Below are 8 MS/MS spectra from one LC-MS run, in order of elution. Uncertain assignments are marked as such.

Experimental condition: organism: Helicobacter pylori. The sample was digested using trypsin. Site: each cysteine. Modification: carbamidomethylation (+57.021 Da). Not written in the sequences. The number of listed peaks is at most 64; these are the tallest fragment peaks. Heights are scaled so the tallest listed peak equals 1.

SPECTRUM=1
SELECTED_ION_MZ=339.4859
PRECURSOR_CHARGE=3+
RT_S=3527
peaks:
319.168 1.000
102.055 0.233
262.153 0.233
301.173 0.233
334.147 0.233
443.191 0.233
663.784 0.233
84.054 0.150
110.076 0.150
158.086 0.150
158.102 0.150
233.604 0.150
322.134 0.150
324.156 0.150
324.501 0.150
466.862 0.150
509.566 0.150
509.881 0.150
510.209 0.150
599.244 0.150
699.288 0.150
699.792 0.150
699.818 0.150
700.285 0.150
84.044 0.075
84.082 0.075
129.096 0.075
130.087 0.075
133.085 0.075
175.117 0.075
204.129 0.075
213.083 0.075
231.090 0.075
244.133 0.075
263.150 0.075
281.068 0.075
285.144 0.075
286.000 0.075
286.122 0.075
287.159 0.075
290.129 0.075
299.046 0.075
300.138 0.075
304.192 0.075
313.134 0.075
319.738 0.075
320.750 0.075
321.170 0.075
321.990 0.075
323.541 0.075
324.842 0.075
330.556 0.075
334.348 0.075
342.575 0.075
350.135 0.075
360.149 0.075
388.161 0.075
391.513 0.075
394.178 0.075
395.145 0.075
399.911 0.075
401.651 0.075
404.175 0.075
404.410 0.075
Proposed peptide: unassigned
Measured neutral mass: 1015.436 Da

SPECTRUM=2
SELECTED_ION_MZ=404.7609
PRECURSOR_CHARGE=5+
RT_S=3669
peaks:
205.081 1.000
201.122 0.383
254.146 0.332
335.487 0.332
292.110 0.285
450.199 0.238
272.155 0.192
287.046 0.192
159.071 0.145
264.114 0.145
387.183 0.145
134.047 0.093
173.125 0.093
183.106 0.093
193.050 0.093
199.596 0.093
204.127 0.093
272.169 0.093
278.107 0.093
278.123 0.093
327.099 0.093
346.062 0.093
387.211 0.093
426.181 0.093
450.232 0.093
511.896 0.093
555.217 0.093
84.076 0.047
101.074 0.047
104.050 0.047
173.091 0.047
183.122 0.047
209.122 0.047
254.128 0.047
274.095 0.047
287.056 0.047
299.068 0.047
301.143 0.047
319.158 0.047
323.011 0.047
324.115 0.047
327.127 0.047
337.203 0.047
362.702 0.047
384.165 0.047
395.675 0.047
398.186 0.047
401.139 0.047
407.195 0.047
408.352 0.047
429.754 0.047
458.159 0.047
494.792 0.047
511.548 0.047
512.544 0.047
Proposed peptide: not identified
Measured neutral mass: 2018.768 Da

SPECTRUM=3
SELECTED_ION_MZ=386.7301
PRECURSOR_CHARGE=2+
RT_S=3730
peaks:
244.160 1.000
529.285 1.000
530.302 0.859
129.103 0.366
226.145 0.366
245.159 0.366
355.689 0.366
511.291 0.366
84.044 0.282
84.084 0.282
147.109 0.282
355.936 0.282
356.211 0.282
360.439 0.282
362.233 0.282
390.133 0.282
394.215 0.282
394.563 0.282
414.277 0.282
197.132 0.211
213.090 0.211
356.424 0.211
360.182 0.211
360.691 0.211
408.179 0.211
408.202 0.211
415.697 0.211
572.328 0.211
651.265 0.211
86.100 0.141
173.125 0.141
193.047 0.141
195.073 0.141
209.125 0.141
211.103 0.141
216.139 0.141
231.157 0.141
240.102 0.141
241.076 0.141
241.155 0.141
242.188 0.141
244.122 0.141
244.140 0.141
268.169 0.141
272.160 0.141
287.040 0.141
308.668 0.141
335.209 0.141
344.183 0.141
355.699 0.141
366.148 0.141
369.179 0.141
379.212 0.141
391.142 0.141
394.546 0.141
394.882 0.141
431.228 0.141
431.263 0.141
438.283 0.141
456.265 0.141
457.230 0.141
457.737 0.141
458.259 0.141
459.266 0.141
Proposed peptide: ATLKDPK (confidence 0.80)
Measured neutral mass: 771.446 Da
Matched peaks:
147.109 → y1
226.145 → y2-H2O
244.140 → y4^2
244.160 → y2
245.159 → y2 13C
529.285 → b5

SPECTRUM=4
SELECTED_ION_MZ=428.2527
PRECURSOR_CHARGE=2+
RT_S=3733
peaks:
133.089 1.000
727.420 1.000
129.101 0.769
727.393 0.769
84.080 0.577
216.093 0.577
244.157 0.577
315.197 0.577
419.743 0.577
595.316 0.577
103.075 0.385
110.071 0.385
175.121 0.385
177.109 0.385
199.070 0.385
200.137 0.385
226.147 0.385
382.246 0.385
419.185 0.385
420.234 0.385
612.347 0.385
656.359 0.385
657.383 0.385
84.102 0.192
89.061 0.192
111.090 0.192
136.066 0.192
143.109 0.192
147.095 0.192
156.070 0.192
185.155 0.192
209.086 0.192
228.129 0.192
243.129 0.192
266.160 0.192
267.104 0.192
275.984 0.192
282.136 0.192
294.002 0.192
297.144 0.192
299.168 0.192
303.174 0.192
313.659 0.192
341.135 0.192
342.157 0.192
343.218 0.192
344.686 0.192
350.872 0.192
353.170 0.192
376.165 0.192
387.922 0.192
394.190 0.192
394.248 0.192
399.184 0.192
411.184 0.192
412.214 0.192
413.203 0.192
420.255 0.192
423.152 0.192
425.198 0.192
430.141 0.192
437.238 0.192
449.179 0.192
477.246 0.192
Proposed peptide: KANLNAPK (confidence 0.75)
Measured neutral mass: 854.491 Da
Matched peaks:
84.080 → immonium K-NH3
129.101 → y1-H2O
200.137 → b2
244.157 → y2
297.144 → b3-NH3
299.168 → ANL internal
315.197 → y3
412.214 → y4-NH3
413.203 → ANLN internal
419.743 → parent-NH3^2
595.316 → b6-NH3
612.347 → b6
656.359 → y6
727.420 → y7

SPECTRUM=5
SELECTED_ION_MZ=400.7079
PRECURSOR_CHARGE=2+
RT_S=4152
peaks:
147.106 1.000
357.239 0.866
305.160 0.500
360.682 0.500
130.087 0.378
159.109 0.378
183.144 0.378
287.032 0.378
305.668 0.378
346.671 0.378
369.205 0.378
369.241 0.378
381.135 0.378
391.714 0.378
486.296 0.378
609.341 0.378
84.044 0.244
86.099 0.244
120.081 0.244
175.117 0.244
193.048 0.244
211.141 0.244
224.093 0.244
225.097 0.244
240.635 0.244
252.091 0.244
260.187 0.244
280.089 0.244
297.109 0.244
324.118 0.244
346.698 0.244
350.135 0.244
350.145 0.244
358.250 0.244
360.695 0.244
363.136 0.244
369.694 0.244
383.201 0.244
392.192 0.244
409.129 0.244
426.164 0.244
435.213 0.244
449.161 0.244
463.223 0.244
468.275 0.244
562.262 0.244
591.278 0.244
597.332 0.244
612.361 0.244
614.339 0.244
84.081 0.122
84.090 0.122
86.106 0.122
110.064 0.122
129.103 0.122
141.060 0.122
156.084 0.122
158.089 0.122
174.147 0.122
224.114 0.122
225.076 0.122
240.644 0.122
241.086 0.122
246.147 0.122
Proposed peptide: no reliable match
Measured neutral mass: 799.401 Da

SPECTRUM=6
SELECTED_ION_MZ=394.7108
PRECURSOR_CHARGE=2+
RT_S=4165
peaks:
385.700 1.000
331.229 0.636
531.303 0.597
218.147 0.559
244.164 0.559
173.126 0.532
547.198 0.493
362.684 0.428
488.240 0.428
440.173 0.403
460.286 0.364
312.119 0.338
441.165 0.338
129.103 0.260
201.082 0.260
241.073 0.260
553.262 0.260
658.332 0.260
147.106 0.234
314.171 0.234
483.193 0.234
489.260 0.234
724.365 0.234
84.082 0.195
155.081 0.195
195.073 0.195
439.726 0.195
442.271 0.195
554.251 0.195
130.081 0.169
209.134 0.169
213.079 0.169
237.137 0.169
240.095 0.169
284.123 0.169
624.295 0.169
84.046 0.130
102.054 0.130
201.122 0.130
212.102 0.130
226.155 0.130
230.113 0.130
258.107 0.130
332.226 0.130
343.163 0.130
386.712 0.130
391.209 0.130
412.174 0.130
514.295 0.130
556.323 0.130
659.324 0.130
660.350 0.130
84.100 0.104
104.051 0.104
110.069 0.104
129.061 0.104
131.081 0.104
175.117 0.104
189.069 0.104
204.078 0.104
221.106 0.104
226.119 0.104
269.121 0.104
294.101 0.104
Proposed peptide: QEAELAK (confidence 0.95)
Intensity explained: 51% | Measured neutral mass: 787.407 Da | Residues whose order the peaks leave open: A3-E4
Matched peaks:
84.046 → immonium E-H2O
84.082 → immonium K-NH3
102.054 → immonium E
129.103 → y1-H2O
130.081 → y1-NH3
147.106 → y1
201.082 → EA internal
201.122 → y2-NH3
218.147 → y2
230.113 → a2
240.095 → b2-H2O
241.073 → b2-NH3
258.107 → b2
312.119 → b3-NH3
314.171 → AEL internal
331.229 → y3
332.226 → y3 13C
385.700 → parent-H2O^2
440.173 → b4-H2O
441.165 → b4-NH3
442.271 → y4-H2O
514.295 → y5-NH3
531.303 → y5
553.262 → b5-H2O
554.251 → b5-NH3
624.295 → b6-H2O
660.350 → y6

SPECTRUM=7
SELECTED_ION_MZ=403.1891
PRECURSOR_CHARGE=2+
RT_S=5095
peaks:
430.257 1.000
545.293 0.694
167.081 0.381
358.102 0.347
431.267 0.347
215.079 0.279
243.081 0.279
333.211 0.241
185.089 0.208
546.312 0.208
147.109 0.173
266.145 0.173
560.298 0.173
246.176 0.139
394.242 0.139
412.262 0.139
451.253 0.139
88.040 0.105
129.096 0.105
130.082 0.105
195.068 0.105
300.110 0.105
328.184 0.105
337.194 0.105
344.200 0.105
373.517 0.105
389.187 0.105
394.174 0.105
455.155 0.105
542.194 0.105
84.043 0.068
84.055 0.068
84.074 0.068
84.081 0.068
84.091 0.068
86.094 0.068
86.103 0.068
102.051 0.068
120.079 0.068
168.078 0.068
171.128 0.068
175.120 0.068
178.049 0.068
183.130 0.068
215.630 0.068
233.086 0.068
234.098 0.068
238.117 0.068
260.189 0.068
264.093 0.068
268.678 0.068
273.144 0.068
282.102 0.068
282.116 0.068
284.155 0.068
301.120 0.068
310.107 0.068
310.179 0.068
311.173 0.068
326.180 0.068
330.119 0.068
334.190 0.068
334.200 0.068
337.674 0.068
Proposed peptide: EMDPSVK (confidence 0.90)
Intensity explained: 47% | Measured neutral mass: 804.364 Da | Residues whose order the peaks leave open: E1-M2
Matched peaks:
84.043 → immonium E-H2O
84.081 → immonium K-NH3
88.040 → immonium D
102.051 → a1
130.082 → y1-NH3
147.109 → y1
167.081 → PS-H2O internal
185.089 → PS internal
215.630 → y4^2
233.086 → a2
246.176 → y2
266.145 → PSV-H2O internal
273.144 → y5^2
282.102 → DPS-H2O internal
284.155 → PSV internal
300.110 → DPS internal
333.211 → y3
358.102 → b3-H2O
394.174 → parent-H2O^2
430.257 → y4
431.267 → y4 13C
455.155 → b4-H2O

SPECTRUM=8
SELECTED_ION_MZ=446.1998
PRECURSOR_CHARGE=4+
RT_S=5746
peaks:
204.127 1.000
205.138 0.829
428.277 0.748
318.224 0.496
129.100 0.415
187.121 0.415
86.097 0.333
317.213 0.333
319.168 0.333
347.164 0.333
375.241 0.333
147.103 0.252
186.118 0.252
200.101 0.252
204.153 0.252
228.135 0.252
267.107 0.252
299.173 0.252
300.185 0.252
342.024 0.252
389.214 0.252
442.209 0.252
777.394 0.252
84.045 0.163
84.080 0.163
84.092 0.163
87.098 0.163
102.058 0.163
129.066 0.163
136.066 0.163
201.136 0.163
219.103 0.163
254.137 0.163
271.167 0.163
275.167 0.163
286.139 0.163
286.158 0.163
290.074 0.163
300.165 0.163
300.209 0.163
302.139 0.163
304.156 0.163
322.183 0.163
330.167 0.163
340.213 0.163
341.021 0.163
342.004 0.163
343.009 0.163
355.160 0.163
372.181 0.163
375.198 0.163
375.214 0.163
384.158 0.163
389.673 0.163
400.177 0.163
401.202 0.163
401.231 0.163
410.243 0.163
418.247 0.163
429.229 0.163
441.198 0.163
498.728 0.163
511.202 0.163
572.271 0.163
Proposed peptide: RENQDYQACEVNQK (confidence 0.60)
Measured neutral mass: 1780.770 Da
Matched peaks:
84.045 → immonium E-H2O
84.080 → immonium K-NH3
102.058 → immonium E
129.100 → y1-H2O
275.167 → y2
286.158 → b2
300.165 → y5-H2O^2
372.181 → y3-NH3
389.214 → y3